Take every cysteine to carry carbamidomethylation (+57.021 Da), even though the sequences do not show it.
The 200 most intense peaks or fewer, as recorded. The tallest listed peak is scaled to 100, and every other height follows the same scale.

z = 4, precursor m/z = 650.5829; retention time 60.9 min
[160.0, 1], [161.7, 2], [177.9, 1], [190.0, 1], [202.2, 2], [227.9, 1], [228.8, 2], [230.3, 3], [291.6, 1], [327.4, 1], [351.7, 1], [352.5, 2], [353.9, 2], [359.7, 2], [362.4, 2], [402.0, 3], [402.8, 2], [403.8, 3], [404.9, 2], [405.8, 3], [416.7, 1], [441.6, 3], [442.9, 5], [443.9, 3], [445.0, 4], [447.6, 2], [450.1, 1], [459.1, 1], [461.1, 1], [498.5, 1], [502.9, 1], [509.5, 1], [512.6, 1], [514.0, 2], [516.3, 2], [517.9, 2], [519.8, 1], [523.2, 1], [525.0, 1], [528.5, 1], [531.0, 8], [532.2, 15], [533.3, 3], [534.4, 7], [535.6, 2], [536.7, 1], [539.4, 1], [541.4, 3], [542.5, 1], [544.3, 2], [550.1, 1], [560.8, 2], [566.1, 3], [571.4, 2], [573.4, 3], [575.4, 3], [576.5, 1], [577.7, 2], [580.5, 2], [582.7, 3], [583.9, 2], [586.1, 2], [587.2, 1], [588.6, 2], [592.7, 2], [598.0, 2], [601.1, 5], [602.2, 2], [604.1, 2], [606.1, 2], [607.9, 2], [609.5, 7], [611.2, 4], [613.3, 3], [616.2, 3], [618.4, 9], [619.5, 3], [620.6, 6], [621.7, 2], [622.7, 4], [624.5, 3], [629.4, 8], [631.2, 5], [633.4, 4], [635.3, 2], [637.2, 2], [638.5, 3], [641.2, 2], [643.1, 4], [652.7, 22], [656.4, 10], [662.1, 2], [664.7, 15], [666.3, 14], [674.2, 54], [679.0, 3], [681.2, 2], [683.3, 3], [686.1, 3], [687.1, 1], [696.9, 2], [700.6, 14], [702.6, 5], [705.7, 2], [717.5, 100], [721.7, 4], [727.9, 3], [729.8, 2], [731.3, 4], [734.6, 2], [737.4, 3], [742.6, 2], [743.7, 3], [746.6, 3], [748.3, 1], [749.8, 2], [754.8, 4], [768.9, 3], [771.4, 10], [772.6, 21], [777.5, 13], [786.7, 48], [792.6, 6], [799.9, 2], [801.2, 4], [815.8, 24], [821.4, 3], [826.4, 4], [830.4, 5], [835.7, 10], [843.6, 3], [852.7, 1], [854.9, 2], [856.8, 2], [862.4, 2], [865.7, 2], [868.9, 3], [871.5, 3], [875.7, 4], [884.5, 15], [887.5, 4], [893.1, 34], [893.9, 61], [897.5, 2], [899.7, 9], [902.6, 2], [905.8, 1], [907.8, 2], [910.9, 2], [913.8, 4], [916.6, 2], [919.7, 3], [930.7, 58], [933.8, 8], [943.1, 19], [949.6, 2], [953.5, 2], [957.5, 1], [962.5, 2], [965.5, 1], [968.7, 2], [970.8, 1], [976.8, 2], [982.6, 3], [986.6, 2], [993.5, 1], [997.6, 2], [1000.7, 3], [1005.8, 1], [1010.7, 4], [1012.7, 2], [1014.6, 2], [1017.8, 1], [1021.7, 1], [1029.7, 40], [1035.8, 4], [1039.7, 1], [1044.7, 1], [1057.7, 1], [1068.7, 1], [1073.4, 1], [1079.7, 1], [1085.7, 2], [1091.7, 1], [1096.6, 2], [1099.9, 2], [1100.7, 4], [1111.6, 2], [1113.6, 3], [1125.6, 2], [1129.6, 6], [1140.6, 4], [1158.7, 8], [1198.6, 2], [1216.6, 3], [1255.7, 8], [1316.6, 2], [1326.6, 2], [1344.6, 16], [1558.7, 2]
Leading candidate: SVNRNEAKTESQPEVDVWEILR
Confidence in the match: firm
Monoisotopic mass: 2598.3038 Da
Source protein: Myosin-binding protein C, cardiac-type (MYBPC3, A0ABM5F9V1)
Protein's organism: Pogona vitticeps
Observed mass: 2598.302 Da
Residues the ladder does not order: S1-E6, V17-W18, E19-R22
Fragment assignments:
- 700.6: b6
- 771.4: b7
- 815.8: y6
- 835.7: b15++
- 893.1: b16++
- 899.7: b8
- 930.7: y7
- 933.8: b17-H2O++
- 982.6: b9-H2O
- 1000.7: b9
- 1029.7: y8
- 1035.8: b18++
- 1129.6: b10
- 1158.7: y9
- 1216.6: b11
- 1255.7: y10
- 1344.6: b12

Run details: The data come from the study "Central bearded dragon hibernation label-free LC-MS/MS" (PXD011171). Material from Pogona vitticeps was analysed. Digestion: trypsin. Instrument used: Orbitrap Fusion Lumos. MS2 resolution: low (0.5 m/z tolerance).